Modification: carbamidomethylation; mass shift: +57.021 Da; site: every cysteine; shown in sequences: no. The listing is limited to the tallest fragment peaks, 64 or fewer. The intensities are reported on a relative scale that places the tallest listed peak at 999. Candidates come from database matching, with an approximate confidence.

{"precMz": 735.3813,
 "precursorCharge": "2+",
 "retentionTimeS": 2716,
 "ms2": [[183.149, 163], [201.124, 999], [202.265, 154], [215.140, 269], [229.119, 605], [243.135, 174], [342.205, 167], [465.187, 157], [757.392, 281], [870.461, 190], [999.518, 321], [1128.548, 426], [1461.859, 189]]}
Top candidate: DIIEEISNYFVK 90%
Formula: C68H104N14O22
Mass error: +2.1 ppm
Share of listed intensity explained: 84%
Bonds covered: 5 of 11
Measured neutral mass: 1468.748 Da
Order not shown by the fragments: D1-I2, S7-K12
Fragment ions: 201.12 [a2], 229.12 [b2], 1128.55 [y9], 999.52 [y8], 757.39 [y6], 215.14 [int(IE-28)], 870.46 [y7], 243.14 [int(IE)], 342.21 [b3]

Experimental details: Recorded for this sample: organism: Plasmodium falciparum; strain: NF54; extract: streptavidin pull-down of biotinylated proteins; method: nanoLC-MS/MS Orbitrap Exploris 480 DDA positive mode. Cleavage enzyme: trypsin. Tandem mass spectra were obtained by HCD.